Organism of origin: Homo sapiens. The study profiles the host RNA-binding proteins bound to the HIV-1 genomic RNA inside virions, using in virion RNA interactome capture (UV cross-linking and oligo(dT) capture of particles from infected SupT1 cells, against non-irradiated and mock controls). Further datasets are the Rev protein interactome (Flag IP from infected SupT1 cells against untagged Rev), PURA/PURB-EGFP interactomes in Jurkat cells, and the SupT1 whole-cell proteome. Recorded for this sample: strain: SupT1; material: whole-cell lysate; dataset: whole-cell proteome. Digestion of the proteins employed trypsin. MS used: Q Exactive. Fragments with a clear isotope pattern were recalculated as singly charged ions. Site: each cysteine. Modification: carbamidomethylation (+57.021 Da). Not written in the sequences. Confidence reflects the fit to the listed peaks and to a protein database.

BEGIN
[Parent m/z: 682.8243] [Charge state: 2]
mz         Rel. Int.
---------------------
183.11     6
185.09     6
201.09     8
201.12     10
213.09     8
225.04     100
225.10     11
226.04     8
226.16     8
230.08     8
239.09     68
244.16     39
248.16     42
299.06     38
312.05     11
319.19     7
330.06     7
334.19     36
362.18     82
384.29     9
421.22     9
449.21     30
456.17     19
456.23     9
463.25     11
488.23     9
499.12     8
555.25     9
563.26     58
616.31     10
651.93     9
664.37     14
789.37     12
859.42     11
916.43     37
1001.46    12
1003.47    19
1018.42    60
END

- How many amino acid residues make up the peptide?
  13 residues.

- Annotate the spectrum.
  248.16 (y2 +TK), 859.42 (y8), 916.43 (y9 +G), 1003.47 (y10 +S), 362.18 (b3 +[Gln->pyro-Glu]-QLH), 449.21 (b4 +S), 563.26 (b6 +GG), 1018.42 (b10), 488.23 (b5-H2O), 334.19 (a3), 421.22 (a4), 183.11 (internal VT-H2O), 201.12 (internal VT), 225.10 (internal HS), 230.08 (internal ND), 456.17 (internal PEND), 555.25 (internal PENDV)

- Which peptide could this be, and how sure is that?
  [Gln->pyro-Glu]-QLHSGGPENDVTK
Confidence: 0.99
Other candidates: none in contention

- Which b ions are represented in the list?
  b3, b4, b6 and b10.